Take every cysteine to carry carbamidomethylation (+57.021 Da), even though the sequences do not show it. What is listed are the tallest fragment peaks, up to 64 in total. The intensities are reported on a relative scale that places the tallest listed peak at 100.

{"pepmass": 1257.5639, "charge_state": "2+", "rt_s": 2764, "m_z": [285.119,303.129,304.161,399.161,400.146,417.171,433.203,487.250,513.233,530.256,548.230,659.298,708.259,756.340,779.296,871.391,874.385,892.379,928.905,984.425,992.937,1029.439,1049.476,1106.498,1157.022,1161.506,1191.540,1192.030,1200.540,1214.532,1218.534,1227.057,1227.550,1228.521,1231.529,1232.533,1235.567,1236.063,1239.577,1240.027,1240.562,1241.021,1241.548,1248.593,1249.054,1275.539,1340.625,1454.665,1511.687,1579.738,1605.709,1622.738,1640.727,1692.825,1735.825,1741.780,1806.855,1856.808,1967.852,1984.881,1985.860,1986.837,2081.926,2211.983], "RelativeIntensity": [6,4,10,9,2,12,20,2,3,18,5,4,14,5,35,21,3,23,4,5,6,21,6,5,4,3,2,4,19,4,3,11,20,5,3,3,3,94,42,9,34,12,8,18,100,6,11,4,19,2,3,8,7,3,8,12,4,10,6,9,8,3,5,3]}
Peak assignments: 285.119: b(3)-18, 303.129: b(3), 304.161: y(2), 399.161: b(4)-18, 400.146: b(4)-17, 417.171: b(4), 433.203: y(3), 513.233: b(5)-17, 530.256: b(5), 548.230: y(4), 708.259: y(5), 756.340: y(13)^2, 779.296: y(6), 871.391: y(15)^2, 874.385: b(8), 892.379: y(7), 928.905: y(16)^2, 984.425: y(17)-17^2, 992.937: y(17)^2, 1029.439: y(8), 1049.476: y(18)^2, 1106.498: y(19)^2, 1157.022: y(20)^2, 1161.506: b(21)-18^2, 1191.540: y(21)-18^2, 1192.030: y(21)-17^2, 1200.540: y(21)^2, 1239.577: y(10), 1249.054: precursor-17^2, 1275.539: b(12), 1340.625: y(11), 1454.665: y(12), 1511.687: y(13), 1605.709: b(15)-17, 1622.738: b(15), 1640.727: y(14), 1735.825: b(16), 1741.780: y(15), 1806.855: b(17), 1856.808: y(16), 1967.852: y(17)-17, 2081.926: b(19), 2211.983: y(19)
Plausible peptides:
1. [+43.0058]-ASTNIQDTEGNTPLHLACDEER (confidence 0.99)
Chemical formula: C100H160N32O42S
Calculated mass: 2513.1089 Da
Error: +1.7 ppm
Matched intensity: 67%
Bonds covered: 19 of 21
Protein's organism: Homo sapiens
Neutral mass: 2513.113 Da
Residues the ladder does not order: P13-L14, E21-R22

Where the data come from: Sample: Homo sapiens. Experimental condition: strain: BT-474; material: cultured breast cancer cells; extract: full proteome, hydrophilic strong anion exchange fractionation; fraction: 17. Protein cleavage by trypsin. MS/MS fragmentation: HCD.